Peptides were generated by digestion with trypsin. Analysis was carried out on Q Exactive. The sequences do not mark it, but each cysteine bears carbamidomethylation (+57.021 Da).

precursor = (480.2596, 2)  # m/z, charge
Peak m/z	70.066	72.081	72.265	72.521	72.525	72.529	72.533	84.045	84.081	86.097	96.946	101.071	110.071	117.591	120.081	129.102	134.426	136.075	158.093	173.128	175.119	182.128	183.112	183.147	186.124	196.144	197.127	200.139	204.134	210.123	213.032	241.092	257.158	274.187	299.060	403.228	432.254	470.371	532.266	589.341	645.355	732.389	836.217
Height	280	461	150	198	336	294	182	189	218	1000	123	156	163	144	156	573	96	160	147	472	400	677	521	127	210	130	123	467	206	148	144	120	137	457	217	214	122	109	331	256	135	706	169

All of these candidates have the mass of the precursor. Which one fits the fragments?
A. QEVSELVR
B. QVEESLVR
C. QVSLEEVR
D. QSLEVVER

Pick C, QVSLEEVR.

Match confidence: 99%
Peak assignments: 86.097 is immonium L/I, 732.389 is y6, 200.139 is a2, 72.081 is immonium V, 274.187 is y2, 175.119 is y1, 532.266 is y4, 403.228 is y3, 84.045 is immonium E-18, 101.071 is a1, 210.123 is b2-18, 158.093 is y1-17, 257.158 is y2-17, 645.355 is y5